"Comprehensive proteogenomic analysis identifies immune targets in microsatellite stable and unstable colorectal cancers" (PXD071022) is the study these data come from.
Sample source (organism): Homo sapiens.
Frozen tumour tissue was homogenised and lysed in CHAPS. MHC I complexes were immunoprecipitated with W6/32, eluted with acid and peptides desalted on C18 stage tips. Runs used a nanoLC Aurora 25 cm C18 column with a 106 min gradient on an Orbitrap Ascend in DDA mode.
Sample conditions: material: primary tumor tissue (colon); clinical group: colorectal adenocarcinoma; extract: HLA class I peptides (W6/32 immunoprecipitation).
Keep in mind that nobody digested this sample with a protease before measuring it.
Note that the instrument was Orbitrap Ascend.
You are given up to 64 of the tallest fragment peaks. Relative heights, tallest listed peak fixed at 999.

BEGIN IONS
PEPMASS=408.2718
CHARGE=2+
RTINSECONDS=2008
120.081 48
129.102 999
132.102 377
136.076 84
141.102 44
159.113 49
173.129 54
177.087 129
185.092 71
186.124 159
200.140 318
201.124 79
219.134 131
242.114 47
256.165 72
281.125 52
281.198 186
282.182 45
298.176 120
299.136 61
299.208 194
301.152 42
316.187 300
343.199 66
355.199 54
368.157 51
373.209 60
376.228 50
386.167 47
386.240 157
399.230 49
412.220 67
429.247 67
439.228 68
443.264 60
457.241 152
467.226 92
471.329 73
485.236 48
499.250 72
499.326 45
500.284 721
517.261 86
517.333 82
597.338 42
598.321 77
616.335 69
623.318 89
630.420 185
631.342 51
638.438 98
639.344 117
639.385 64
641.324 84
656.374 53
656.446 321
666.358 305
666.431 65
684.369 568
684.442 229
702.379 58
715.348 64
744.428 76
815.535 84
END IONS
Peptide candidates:
* GKIKASVL - 90%
PTMs: none | Calculated monoisotopic mass: 814.5276 Da | Share of listed intensity explained: 23% | Bonds covered: 3 of 7 | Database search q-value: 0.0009 | From protein: Unconventional myosin-Ia (MYO1A, Q9UBC5) | Taxon: Homo sapiens | Order not shown by the fragments: G1-K2, K4-V7
Annotated peaks:
mz,ion
132.102,y1
186.124,b2
281.198,b3-H2O
282.182,b3-NH3
299.208,b3
499.326,y5-H2O
517.333,y5
630.420,y6
656.446,a7
666.431,b7-H2O
684.442,b7
815.535,p
Apparently also in the isolation window: AKVSGGPSL, 2+, precursor 408.24. Ions: b2 200.140, y2 219.134, y3 316.187, y4 373.209, b4 386.240, b5 443.264, b6 500.284, y6 517.261, b7 597.338, y7 616.335, b8 684.369, y8 744.428